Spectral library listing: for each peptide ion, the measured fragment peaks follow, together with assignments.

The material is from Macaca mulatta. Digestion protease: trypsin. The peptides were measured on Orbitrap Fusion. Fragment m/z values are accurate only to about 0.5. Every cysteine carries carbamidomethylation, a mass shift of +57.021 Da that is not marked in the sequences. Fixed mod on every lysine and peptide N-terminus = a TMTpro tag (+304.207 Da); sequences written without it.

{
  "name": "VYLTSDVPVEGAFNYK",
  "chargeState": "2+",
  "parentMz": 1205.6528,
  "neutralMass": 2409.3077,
  "mz": [451.4,614.4,680.3,728.4,781.5,782.4,875.5,941.9,942.5,983.5,984.5,986.5,987.1,1003.5,1004.5,1006.4,1023.0,1036.6,1039.0,1054.6,1064.1,1068.1,1082.6,1083.6,1084.6,1132.6,1133.7,1134.3,1154.1,1154.9,1174.4,1257.8,1258.9,1262.0,1265.8,1278.6,1279.1,1279.8,1298.2,1311.6,1312.9,1328.8,1329.4,1329.8,1330.7,1408.8,1427.8,1428.8,1463.8,1478.8,1536.8,1548.0,1549.0,1555.3,1557.4,1629.8,1684.0,1730.8,1731.9,1797.9,1845.0,1904.1,1960.2,1961.1],
  "height": [9,9,10,15,13,8,21,13,11,67,38,7,9,21,9,10,9,19,10,9,8,21,87,43,11,12,14,9,10,8,11,8,15,13,8,8,11,8,8,11,11,100,9,53,18,10,26,26,9,7,10,7,10,14,8,10,9,8,16,10,8,7,11,13],
  "assignment": ["y1","y2","b3","y3","b4","b4 iso1","y4","","","b6","b6 iso1","y6-NH3","","y6","y6 iso1","","","","","a7","","","b7","b7 iso1","","y7","","","","","","","","","","b9","","","","","","y9","","","","","y10","y10 iso1","","","","","","","","y12","","y13","","","","","",""]
}
Estimated confidence: 90%